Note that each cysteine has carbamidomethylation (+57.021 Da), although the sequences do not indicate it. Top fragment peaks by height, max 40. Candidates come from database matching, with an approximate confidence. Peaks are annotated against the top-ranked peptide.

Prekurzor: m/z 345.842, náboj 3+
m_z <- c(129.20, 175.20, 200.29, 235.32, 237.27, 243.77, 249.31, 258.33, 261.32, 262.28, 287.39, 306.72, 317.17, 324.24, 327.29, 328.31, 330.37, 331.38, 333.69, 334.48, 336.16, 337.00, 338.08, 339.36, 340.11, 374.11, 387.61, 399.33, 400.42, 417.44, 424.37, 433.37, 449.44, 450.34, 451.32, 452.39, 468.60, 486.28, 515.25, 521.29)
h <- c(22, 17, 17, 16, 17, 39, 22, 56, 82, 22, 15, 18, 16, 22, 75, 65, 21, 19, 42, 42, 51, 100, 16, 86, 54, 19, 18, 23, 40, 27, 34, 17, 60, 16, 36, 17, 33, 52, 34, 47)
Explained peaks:
- 261.32: y2
- 424.37: y3
- 521.29: y4
- 400.42: b4
- 515.25: b5
- 258.33: b5^2
- 306.72: b6^2
- 129.20: y1-H2O
- 249.31: b5-H2O^2
- 200.29: a2
Peptide: VKGDDPYNK
Est. probability: 0.95
Molecular formula: C45H70N12O16
Theoretical neutral mass: 1034.5033 Da
Explained intensity: 26%
Bond coverage: 4 of 8
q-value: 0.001
Neutral mass: 1034.504 Da
Residues the ladder does not order: V1-D4, N8-K9

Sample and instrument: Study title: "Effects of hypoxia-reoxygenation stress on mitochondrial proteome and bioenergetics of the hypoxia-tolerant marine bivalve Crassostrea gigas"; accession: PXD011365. The biological source of the sample is Magallana gigas. Conditions of this sample: material: gill mitochondria; extract: phosphoprotein-enriched mitochondrial proteins. Protease for the digest: trypsin. Expect fragment mass errors of up to 0.5 m/z.